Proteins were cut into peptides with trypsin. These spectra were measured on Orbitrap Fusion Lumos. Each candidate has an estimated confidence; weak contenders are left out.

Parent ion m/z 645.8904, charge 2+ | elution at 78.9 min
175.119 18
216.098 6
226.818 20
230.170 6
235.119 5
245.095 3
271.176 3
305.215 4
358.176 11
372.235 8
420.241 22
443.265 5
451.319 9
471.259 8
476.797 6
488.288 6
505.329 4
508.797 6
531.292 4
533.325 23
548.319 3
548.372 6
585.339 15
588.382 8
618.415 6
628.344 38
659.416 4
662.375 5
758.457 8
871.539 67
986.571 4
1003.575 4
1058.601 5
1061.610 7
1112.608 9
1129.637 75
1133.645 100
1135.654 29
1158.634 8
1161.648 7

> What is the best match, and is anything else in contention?
[TMTpro]-DLLPPYLR
Confidence in the match: 0.98

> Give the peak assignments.
175.119 [y1+] | 271.176 [y2-NH3+] | 305.215 [intact tag] | 358.176 [int. PPY] | 420.241 [b1+] | 471.259 [int. LPPY] | 505.329 [a2+] | 531.292 [y4-NH3+] | 533.325 [b2+] | 548.319 [y4+] | 618.415 [a3+] | 628.344 [y5-NH3+] | 758.457 [y6+] | 871.539 [y7+] | 1003.575 [b6+]

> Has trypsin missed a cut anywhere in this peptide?
Missed cleavages: none.

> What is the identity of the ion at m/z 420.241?
m/z 420.241 is due to b1+, that is, the first residue (D), charge 1+.